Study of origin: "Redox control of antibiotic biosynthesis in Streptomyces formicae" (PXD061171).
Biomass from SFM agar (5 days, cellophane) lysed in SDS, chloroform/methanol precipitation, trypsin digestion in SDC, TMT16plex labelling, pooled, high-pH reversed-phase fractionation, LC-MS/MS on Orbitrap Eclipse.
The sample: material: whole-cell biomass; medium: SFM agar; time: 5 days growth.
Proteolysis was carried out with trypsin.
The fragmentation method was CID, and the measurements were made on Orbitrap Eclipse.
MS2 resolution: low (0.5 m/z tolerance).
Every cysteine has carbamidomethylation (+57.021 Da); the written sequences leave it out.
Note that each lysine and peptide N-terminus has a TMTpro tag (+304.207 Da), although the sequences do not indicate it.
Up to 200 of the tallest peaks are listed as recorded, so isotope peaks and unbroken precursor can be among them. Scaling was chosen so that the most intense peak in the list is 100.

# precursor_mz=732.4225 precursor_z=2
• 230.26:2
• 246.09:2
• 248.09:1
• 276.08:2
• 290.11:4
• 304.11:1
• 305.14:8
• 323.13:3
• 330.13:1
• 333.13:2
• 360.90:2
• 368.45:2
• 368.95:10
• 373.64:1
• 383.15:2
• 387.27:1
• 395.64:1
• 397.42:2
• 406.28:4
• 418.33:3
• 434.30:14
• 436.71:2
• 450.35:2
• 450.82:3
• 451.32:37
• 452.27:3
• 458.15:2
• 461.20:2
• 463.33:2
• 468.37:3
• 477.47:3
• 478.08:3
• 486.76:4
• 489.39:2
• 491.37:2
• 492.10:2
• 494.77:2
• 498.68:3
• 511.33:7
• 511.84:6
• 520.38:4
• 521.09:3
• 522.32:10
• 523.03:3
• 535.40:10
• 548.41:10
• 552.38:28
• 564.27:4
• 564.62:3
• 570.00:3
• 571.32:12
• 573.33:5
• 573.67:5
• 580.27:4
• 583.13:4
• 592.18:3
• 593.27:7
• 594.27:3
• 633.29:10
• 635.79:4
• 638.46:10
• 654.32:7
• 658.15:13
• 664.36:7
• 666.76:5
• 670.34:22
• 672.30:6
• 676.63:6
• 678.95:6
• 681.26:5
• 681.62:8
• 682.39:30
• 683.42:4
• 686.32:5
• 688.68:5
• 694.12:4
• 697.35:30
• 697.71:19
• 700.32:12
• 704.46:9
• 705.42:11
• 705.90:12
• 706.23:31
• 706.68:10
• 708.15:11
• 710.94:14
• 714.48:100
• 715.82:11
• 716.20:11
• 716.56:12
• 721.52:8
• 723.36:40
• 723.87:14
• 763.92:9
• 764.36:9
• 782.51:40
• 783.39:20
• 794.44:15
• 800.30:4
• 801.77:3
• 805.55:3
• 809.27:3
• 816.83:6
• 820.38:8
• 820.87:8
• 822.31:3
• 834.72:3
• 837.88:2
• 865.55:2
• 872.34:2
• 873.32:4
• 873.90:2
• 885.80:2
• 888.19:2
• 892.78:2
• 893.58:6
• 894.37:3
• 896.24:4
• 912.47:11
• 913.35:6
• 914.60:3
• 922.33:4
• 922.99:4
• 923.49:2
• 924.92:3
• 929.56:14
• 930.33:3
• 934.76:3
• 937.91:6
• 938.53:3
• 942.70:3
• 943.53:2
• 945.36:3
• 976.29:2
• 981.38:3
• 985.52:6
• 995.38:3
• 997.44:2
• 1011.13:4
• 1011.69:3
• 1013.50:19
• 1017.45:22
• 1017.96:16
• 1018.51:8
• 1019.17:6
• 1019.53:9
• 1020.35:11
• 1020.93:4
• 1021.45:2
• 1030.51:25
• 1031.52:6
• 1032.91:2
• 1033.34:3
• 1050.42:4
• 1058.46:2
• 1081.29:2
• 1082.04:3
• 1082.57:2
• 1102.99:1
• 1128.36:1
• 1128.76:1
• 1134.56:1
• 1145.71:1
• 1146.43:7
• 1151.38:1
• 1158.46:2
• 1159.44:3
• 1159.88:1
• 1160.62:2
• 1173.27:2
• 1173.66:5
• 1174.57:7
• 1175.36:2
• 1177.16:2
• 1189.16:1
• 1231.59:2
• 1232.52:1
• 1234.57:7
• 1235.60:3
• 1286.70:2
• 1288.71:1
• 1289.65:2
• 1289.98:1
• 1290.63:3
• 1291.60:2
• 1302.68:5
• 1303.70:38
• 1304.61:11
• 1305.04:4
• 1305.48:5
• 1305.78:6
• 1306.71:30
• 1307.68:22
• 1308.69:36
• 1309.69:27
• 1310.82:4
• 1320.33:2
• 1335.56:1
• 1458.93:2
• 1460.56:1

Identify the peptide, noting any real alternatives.
ETFPYAK - firm

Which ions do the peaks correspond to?
y1 +K at 451.32 | y2 +A at 522.32 | y4 +PY at 782.51 | y5 +F at 929.56 | y6 +T at 1030.51 | b1 +E at 434.30 | b2 +T at 535.40 | b3 +F at 682.39 | b6 +PYA at 1013.50 | b3-H2O at 664.36 | a1 at 406.28 | a3 at 654.32 | precursor-H2O^2 at 723.36 | y1 13C at 452.27 | b3 13C at 683.42 | y4 13C at 783.39 | y6 13C at 1031.52

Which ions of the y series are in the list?
y1, y2, y4, y5 and y6.

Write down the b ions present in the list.
b1, b2, b3 and b6.

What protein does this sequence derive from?
Sulfotransferase (KY5_0676, A0A291Q2K0), residues 163 to 169.